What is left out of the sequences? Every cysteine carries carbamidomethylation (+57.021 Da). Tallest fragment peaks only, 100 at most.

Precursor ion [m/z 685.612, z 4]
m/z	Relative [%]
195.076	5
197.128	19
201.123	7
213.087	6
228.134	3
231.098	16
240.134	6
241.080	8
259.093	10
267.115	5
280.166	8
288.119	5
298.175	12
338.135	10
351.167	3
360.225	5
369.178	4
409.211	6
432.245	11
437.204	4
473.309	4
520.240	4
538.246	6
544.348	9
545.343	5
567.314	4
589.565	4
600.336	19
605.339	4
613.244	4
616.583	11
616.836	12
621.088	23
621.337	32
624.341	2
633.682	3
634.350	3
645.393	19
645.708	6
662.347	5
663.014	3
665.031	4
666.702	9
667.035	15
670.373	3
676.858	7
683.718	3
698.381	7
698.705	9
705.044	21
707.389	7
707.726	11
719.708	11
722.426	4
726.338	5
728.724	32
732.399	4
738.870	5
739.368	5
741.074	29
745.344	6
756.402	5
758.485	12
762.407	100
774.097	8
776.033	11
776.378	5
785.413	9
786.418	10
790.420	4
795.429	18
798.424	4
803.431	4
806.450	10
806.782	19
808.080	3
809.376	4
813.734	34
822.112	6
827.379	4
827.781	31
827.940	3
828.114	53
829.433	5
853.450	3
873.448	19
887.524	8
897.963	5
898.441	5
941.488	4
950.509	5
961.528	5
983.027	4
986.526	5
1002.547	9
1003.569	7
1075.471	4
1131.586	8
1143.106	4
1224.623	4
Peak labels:
762.41  y19+++
828.11  y21+++ 13C
621.34  y21++++ 13C
728.72  y18+++
827.78  y21+++
621.09  y21++++
705.04  y17+++
795.43  y20+++
231.10  a2
667.04  y16+++ 13C
298.18  internal PVT
259.09  b2
338.14  b3-H2O
785.41  y6-H2O
666.70  y16+++
280.17  internal PVT-H2O
241.08  b2-H2O
538.25  b5-H2O
545.34  y4
288.12  internal TAD
803.43  y6
1143.11  y19++
437.20  b4-H2O
670.37  y10-NH3++
633.68  y15+++
827.94  y13-NH3++
Interpretation: EEPVTADVINPM[+15.9949]ALRQREELREK
Est. probability: 0.90
Formula: C115H195N35O40S
Share of listed intensity explained: 45%
Protein match: U4/U6.U5 tri-snRNP-associated protein 1 (SART1, O43290)
Position in protein: 148-170
Order taken from the database: I9-R17, L20-K23

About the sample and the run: Taxonomy: Homo sapiens. Sample details: strain: U2OS; treatment: hydroxyurea; time: 2 h; extract: His10-SUMO-2 conjugate purification (denaturing). The enzyme used for digestion was trypsin. The data were collected using HCD fragmentation.